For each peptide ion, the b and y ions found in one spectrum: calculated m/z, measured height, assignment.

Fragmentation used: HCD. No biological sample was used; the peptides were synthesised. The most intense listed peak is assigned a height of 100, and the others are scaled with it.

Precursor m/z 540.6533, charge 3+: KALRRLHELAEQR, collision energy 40
(175.1190 53) = y1
(200.1394 2) = b2
(303.1775 100) = y2
(313.2165 9) = b5 2+
(369.7585 2) = b6 2+
(432.2201 8) = y3
(438.2879 10) = b7 2+
(441.7250 9) = y7 2+
(469.3245 3) = b4
(502.8092 27) = b8 2+
(559.3513 13) = b9 2+
(576.3176 7) = y9 2+
(594.8698 25) = b10 2+
(616.3413 43) = y5
(659.3911 66) = b11 2+
(710.9102 2) = y11 2+
(723.4204 14) = b12 2+
(745.3839 31) = y6
(882.4428 10) = y7
(995.5269 5) = y8

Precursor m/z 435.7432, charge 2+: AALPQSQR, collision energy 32
(143.0815 10) = b2
(175.1190 8) = y1
(256.1656 3) = b3
(303.1775 1) = y2
(308.1641 47) = y5 2+
(364.7061 3) = y6 2+
(390.2096 14) = y3
(518.2681 17) = y4
(615.3209 100) = y5
(728.4050 7) = y6

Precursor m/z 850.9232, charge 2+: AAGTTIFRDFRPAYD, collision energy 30
(143.0815 3) = b2
(297.1081 8) = y2
(301.1506 4) = b4
(465.1980 17) = y4
(618.8278 37) = b11 2+
(621.2991 2) = y5
(650.3276 4) = y10 2+
(700.8515 2) = y11 2+
(702.8727 2) = b13 2+
(768.3675 100) = y6
(779.8860 5) = y13 2+
(784.4044 25) = b14 2+
(815.4046 3) = y14 2+
(818.4519 5) = b8
(883.3945 5) = y7
(933.4789 91) = b9
(1080.5472 3) = b10
(1236.6484 2) = b11

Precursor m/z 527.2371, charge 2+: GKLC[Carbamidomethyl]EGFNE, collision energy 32
(148.0604 100) = y1
(186.1237 65) = b2
(262.1034 55) = y2
(299.2078 29) = b3
(323.1549 5) = b6 2+
(459.2384 36) = b4
(588.2810 41) = b5
(645.3025 57) = b6
(792.3709 52) = b7
(906.4138 24) = b8

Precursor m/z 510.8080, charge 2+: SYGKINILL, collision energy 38
(132.1019 37) = y1
(245.1860 28) = y2
(251.1026 21) = b2
(308.1241 5) = b3
(332.1767 3) = b6 2+
(436.2191 15) = b4
(549.3031 35) = b5
(663.3461 100) = b6
(770.5134 7) = y7
(776.4301 64) = b7
(889.5142 2) = b8

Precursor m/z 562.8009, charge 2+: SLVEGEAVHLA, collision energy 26
(201.1234 100) = b2
(203.1390 2) = y2
(300.1918 30) = b3
(340.1979 26) = y3
(413.2087 1) = y8 2+
(429.2344 8) = b4
(439.2664 6) = y4
(461.7351 1) = b9 2+
(462.7429 27) = y9 2+
(510.3035 11) = y5
(615.2985 1) = b6
(639.3461 6) = y6
(686.3356 1) = b7
(696.3675 74) = y7
(825.4101 84) = y8
(922.4629 1) = b9
(924.4785 59) = y9

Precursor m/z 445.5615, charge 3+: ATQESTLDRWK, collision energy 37
(147.1128 61) = y1
(173.0921 31) = b2
(245.1503 6) = y3 2+
(302.6637 3) = y4 2+
(333.1921 17) = y2
(359.2057 18) = y5 2+
(409.7296 19) = y6 2+
(453.2456 19) = y7 2+
(489.2932 63) = y3
(517.7669 5) = y8 2+
(604.3202 100) = y4
(717.4042 76) = y5
(818.4519 38) = y6
(905.4839 59) = y7
(1034.5265 26) = y8

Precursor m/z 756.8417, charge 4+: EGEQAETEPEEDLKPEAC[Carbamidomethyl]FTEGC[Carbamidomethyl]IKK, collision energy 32
(147.1128 6) = y1
(187.0713 15) = b2
(275.2078 9) = y2
(303.1756 2) = y5 2+
(316.1139 9) = b3
(367.6969 1) = y6 2+
(388.2918 2) = y3
(418.2207 5) = y7 2+
(444.1725 5) = b4
(491.7549 4) = y8 2+
(515.2096 8) = b5
(548.3225 2) = y4
(571.7703 6) = y9 2+
(605.3439 19) = y5
(607.2888 3) = y10 2+
(642.3096 2) = y16 3+
(644.2522 5) = b6
(685.3238 2) = y17 3+
(717.6747 100) = y18 3+
(720.3365 30) = y12 2+
(734.3865 15) = y6
(745.2999 3) = b7
(784.3840 11) = y13 2+
(794.3715 2) = y20 3+
(835.4342 24) = y7
(840.9260 14) = y14 2+
(861.0648 1) = y22 3+
(874.3425 5) = b8
(898.4395 15) = y15 2+
(962.9608 17) = y16 2+
(982.5026 14) = y8
(1027.4821 13) = y17 2+
(1076.0084 86) = y18 2+
(1140.5298 5) = y19 2+
(1142.5333 8) = y9
(1191.0536 4) = y20 2+
(1213.5704 6) = y10
(1255.5750 1) = y21 2+
(1291.0935 1) = y22 2+
(1342.6130 1) = y11
(1439.6658 34) = y12
(1567.7607 3) = y13

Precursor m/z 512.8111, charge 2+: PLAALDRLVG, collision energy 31
(175.1077 2) = y2
(211.1441 38) = b2
(282.1812 17) = b3
(353.2183 8) = b4
(369.2189 5) = b7 2+
(425.7609 10) = b8 2+
(444.2929 6) = y4
(475.2951 6) = b9 2+
(559.3198 8) = y5
(672.4039 18) = y6
(737.4304 2) = b7
(743.4410 29) = y7
(814.4781 100) = y8
(850.5145 4) = b8
(927.5622 27) = y9

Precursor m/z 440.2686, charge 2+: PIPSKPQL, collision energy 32
(132.1019 3) = y1
(211.1441 20) = b2
(260.1605 6) = y2
(335.2001 20) = y6 2+
(357.2133 100) = y3
(485.3082 14) = y4
(572.3402 10) = y5
(669.3930 80) = y6
(782.4771 3) = y7